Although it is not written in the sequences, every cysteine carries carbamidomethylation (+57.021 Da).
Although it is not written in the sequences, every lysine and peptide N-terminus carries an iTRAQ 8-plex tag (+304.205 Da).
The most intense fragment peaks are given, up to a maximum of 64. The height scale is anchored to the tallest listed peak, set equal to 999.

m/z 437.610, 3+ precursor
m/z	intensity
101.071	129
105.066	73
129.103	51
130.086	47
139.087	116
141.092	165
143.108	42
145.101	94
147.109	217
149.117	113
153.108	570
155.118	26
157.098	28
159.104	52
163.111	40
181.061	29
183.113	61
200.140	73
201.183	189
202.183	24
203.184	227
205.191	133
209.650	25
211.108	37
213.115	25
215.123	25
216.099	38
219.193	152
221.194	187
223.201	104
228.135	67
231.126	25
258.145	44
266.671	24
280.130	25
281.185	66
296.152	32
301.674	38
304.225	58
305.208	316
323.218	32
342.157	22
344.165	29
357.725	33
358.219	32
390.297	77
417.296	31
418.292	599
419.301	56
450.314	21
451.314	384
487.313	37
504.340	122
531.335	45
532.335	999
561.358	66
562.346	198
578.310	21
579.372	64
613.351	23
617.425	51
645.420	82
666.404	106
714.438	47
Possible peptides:
* LNISGAK (confidence 0.98)
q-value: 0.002 | Neutral mass: 1309.808 Da | Order taken from the database: G5-A6
Ion assignments: y1 451.314; y3 579.372; y4 666.404; b1 418.292; b2 532.335; b3 645.420; y3-H2O 561.358; y3-NH3 562.346; b4-H2O 714.438; a1 390.297; a2 504.340; a3 617.425; internal ISG 258.145; intact tag 305.208

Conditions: The analysed material came from Capra hircus. Conditions of this sample: strain: Anhui white goat; material: ovary; itraq mix: prepubertal and pubertal ovaries. Peptides were generated by digestion with trypsin. Instrument for these spectra: Q Exactive HF.